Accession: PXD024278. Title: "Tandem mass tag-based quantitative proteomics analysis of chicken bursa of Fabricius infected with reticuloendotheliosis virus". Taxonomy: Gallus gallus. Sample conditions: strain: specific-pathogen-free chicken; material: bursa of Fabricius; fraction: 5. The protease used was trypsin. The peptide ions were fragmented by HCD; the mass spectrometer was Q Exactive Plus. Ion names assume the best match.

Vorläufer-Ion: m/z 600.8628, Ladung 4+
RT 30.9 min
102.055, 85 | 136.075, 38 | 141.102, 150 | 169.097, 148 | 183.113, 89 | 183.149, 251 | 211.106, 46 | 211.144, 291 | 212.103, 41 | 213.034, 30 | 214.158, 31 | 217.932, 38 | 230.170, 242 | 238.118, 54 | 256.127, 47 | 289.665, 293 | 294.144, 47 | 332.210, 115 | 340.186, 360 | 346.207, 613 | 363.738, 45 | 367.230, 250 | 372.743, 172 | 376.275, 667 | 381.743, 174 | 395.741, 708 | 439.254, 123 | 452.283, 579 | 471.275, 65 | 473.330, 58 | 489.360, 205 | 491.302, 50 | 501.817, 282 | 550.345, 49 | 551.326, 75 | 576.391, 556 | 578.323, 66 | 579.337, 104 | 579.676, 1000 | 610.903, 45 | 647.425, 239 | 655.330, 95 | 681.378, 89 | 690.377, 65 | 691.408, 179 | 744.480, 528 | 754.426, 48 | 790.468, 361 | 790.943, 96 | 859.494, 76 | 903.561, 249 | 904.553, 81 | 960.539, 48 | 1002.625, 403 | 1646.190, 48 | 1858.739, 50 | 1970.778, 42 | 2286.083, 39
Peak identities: 376.275 = y(1), 489.360 = y(2), 576.391 = y(3), 647.425 = y(4), 744.480 = y(5), 372.743 = y(5)++, 367.230 = b(1), 578.323 = b(3), 289.665 = b(3)++, 691.408 = b(4), 346.207 = b(4)++, 790.468 = b(5), 395.741 = b(5)++, 903.561 = b(6), 452.283 = b(6)++, 1002.625 = b(7), 501.817 = b(7)++, 550.345 = b(8)++, 363.738 = y(5)-H2O++, 141.102 = int. PA-CO, 169.097 = int. PA, 183.149 = int. PL-CO, 211.144 = int. PL, 212.103 = int. PN, 238.118 = int. PAS-H2O, 256.127 = int. PAS, 340.186 = int. PLE, 439.254 = int. VPLE, 655.330 = int. PLEVTD, 102.055 = imm. E, 230.170 = cleaved tag
Best hit: (+229.16)-HPNLVIVPLEVTDPASIK(+229.16)
Probability correct: 99%
Alternative assignments: nothing close
Elemental formula: C105[13C]8H188N24[15N]2O30
Calculated monoisotopic mass: 2399.4194 Da
Bond coverage: 12 of 17
Observed mass: 2399.422 Da